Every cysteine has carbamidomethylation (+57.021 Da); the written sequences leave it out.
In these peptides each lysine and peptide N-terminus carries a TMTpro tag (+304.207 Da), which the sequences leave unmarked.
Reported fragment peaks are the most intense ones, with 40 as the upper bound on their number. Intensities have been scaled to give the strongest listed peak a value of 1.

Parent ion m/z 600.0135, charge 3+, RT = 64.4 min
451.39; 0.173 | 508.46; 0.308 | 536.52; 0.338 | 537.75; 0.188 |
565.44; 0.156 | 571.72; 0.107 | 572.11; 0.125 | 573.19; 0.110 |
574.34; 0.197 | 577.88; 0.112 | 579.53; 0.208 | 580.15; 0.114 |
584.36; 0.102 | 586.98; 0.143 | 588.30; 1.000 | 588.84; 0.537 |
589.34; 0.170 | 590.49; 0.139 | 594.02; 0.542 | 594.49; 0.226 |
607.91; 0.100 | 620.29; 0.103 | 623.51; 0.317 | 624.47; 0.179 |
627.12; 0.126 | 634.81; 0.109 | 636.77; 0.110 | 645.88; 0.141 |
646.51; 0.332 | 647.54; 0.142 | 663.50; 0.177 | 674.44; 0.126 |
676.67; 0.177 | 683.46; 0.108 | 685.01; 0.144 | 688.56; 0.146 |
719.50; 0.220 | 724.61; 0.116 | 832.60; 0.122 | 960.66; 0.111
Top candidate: DVTVLQNTDGK
Chance of being right: 0.99
Modified residues: only the fixed ones | Chemical formula: C65[13C]14H134N16[15N]4O26 | Mass error: +3.2 ppm | Share of listed intensity explained: 40% | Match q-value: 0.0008 | Measured neutral mass: 1797.019 Da | Order not shown by the fragments: D1-T3
Annotation: 588.30 is b8^2+ | 594.02 is precursor-H2O^3+ | 623.51 is y3 | 508.46 is y2 | 719.50 is b4 | 451.39 is y1 | 645.88 is b9^2+ | 674.44 is b10^2+ | 832.60 is b5 | 724.61 is y4 | 960.66 is b6 | 620.29 is b3

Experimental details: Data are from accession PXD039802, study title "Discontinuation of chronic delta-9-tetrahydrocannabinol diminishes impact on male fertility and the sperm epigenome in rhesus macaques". Sampled organism(s): Macaca mulatta. Experimental condition: run type: fraction series; material: seminal fluid; mixed conditions: pre-THC, moderate THC, heavy THC and post-discontinuation samples plus pooled reference. Digest: trypsin. Instrument for these spectra: Orbitrap Fusion. Fragments were measured at unit resolution, so match them within 0.5 m/z.